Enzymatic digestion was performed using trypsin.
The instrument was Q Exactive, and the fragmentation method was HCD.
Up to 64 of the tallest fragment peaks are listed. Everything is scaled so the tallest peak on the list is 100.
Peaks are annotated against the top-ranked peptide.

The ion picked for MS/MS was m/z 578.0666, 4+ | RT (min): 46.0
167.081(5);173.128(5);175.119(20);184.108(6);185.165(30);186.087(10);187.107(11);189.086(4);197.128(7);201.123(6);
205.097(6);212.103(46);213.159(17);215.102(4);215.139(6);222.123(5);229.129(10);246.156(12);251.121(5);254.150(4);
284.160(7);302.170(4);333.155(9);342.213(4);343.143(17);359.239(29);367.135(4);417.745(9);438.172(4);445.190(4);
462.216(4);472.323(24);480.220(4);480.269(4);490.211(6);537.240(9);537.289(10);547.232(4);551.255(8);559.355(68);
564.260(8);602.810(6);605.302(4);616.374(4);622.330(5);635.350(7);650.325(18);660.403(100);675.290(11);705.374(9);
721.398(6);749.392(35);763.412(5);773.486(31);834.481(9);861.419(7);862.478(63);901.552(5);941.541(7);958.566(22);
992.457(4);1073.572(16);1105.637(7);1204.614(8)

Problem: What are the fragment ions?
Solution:
y1 +R	175.12
y2 +A	246.16
y3 +I	359.24
y4 +L	472.32
y5 +S	559.36
y6 +T	660.40
y7 +I	773.49
y8 +Q	901.55
y9 +G	958.57
y10 +F	1105.64
b2 +VI	213.16
b6	635.35
b7 +N	749.39
b8 +I	862.48
b9^2 +P	480.27
b10 +N	1073.57
b10^2	537.29
b11 +M	1204.61
b11^2	602.81
y2-NH3	229.13
y3-NH3	342.21
y9-NH3	941.54
a2	185.17
a7	721.40
a8	834.48
internal SL-CO	173.13
internal PN-CO	184.11
internal GQ	186.09
internal TS	189.09
internal IT-H2O	197.13
internal SL	201.12
internal FG	205.10
internal PN	212.10
internal IT	215.14
internal ITS-H2O	284.16
internal ITS	302.17
internal FGQ	333.16
internal PNM	343.14
internal HDN	367.14
internal AHDN	438.17
internal HDNI	480.22
internal PNMF	490.21
internal PNMFG	547.23
internal PNMFGQ	675.29

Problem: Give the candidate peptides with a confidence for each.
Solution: VIVAHDNIPNMFGQITSLIAR 0.99

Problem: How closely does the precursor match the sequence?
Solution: The theoretical value, m/z 578.0663, yields a relative error of +0.5 ppm.